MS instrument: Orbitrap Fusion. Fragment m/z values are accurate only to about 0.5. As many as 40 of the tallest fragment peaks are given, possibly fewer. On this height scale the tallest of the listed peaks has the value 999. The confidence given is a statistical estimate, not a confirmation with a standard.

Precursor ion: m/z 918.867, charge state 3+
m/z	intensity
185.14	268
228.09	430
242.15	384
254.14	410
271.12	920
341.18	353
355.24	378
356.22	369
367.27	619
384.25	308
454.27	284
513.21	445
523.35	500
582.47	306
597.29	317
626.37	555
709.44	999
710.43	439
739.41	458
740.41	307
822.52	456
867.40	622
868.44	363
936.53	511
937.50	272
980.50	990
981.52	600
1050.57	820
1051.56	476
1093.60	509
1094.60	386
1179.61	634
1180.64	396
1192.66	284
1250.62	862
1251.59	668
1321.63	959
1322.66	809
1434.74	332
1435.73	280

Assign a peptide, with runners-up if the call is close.
- AAQIELLQLLVQIAAENNLGEGVIVK(+8.01)	confident, 99%

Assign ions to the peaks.
y2 = 254.14 | b3 = 271.12 | y7++ = 355.24 | y3 = 367.27 | b4 = 384.25 | b5 = 513.21 | y5 = 523.35 | b6 = 626.37 | y7 = 709.44 | y7 M+1 = 710.43 | b7 = 739.41 | y8 = 822.52 | b8 = 867.40 | b8 M+1 = 868.44 | y9 = 936.53 | y9 M+1 = 937.50 | b9 = 980.50 | b9 M+1 = 981.52 | y10 = 1050.57 | y10 M+1 = 1051.56 | b10 = 1093.60 | b10 M+1 = 1094.60 | y11 = 1179.61 | y11 M+1 = 1180.64 | b11 = 1192.66 | y12 = 1250.62 | y12 M+1 = 1251.59 | y13 = 1321.63 | y13 M+1 = 1322.66 | y14 = 1434.74 | y14 M+1 = 1435.73